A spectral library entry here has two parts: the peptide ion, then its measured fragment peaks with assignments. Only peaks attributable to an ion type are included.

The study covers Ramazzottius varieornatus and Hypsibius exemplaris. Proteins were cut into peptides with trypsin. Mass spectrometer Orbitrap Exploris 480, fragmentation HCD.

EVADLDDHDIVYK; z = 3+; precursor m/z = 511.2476
<pre>
159.076 | 0.104 = int(AD-CO)
187.071 | 0.203 = int(AD)
201.123 | 1.000 = a2
211.108 | 0.163 = b2-H2O
229.118 | 0.181 = b2
253.094 | 0.068 = int(DH)
282.145 | 0.065 = b3-H2O
292.165 | 0.053 = y2-H2O
310.176 | 0.482 = y2
344.145 | 0.048 = int(DLD)
366.176 | 0.039 = int(HDI)
368.119 | 0.048 = int(DDH)
387.711 | 0.093 = y6²⁺
397.171 | 0.071 = b4-H2O
409.246 | 0.090 = y3
445.225 | 0.176 = y7²⁺
465.246 | 0.042 = int(HDIV)
481.202 | 0.059 = int(LDDH)
483.144 | 0.081 = int(DDHD)
502.738 | 0.290 = y8²⁺
522.330 | 0.062 = y4
559.279 | 0.375 = y9²⁺
607.787 | 0.068 = y10-H2O²⁺
616.793 | 0.296 = y10²⁺
617.294 | 0.300 = y10²⁺ isotope
637.358 | 0.088 = y5
643.307 | 0.069 = y11-H2O²⁺
652.312 | 0.371 = y11²⁺
774.414 | 0.115 = y6
867.380 | 0.051 = a8
889.441 | 0.129 = y7
895.380 | 0.166 = b8
1004.471 | 0.227 = y8
1117.546 | 0.041 = y9
</pre>
Assignment confidence: high

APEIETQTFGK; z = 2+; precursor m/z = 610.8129
<pre>
129.102 | 0.075 = y1-H2O
130.087 | 0.061 = y1-NH3
141.103 | 0.582 = a2
147.113 | 0.125 = y1
169.097 | 0.398 = b2
199.108 | 0.243 = int(PE-CO)
204.135 | 0.183 = y2
227.104 | 0.544 = int(PE)
298.141 | 0.454 = b3
340.187 | 0.125 = int(PEI)
351.204 | 0.190 = y3
452.253 | 0.126 = y4
566.288 | 0.165 = y10-H2O²⁺
575.293 | 1.000 = y10²⁺
580.307 | 0.094 = y5
681.361 | 0.347 = y6
792.393 | 0.124 = y7-H2O
810.398 | 0.708 = y7
923.485 | 0.906 = y8
1052.526 | 0.746 = y9
1149.579 | 0.075 = y10
</pre>
Assignment confidence: high